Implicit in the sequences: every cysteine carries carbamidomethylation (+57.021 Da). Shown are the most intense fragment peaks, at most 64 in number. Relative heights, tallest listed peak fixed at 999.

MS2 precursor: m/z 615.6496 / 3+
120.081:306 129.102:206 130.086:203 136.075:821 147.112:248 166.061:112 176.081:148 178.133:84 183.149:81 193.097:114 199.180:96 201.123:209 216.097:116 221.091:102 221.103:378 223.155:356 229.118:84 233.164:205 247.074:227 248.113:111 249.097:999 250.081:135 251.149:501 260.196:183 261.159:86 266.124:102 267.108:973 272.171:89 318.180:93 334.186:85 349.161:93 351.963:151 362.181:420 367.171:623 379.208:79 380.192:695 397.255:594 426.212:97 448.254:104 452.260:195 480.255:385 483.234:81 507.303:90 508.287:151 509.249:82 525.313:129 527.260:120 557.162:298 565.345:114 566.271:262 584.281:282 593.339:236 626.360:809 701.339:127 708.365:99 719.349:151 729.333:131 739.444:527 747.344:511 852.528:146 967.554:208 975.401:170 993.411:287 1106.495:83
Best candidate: EHLFGYMDLLTQHIK - secure, 99%
Elemental formula: C85H129N21O23S; Calculated mass: 1843.9291 Da; Precursor error: -1.1 ppm; Matched intensity: 82%; Bonds covered: 13 of 14; Source protein: Hemerythrin HHE cation binding domain protein (KsCSTR_40340, Q1Q7N9); Residues: 193-207; Organism: Kuenenia stuttgartiensis; Order not shown by the fragments: E1-H2
Peaks accounted for: {"249.097": "b2-H2O+", "267.108": "b2+", "136.075": "imm Y", "626.360": "y5+", "380.192": "b3+", "367.171": "int. TQH", "397.255": "y3+", "739.444": "y6+", "747.344": "b6+", "251.149": "int. HL", "362.181": "b3-H2O+", "480.255": "int. LTQH", "223.155": "int. HL-CO", "120.081": "imm F", "993.411": "b8+", "584.281": "b5+", "566.271": "b5-H2O+", "147.112": "y1+", "247.074": "int. MD", "201.123": "int. DL-CO", "967.554": "y8+", "129.102": "y1-H2O+", "233.164": "int. LF-CO", "130.086": "y1-NH3+", "260.196": "y2+", "975.401": "b8-H2O+", "508.287": "y4-NH3+", "719.349": "a6+", "852.528": "y7+", "729.333": "b6-H2O+", "525.313": "y4+", "527.260": "b4+", "193.097": "int. GY-CO", "266.124": "int. QH", "221.091": "int. GY", "349.161": "int. TQH-H2O", "318.180": "int. LFG", "507.303": "y4-H2O+", "261.159": "int. LF", "229.118": "int. DL", "1106.495": "b9+", "509.249": "b4-H2O+", "379.208": "int. QHI"}

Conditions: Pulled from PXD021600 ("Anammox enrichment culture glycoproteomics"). The study's record names Candidatus Kuenenia stuttgartensis and Candidatus Brocadia sapporoensis. Experimental condition: material: enrichment culture biomass. Cleaved with trypsin. Instrument and fragmentation method: Q Exactive, HCD.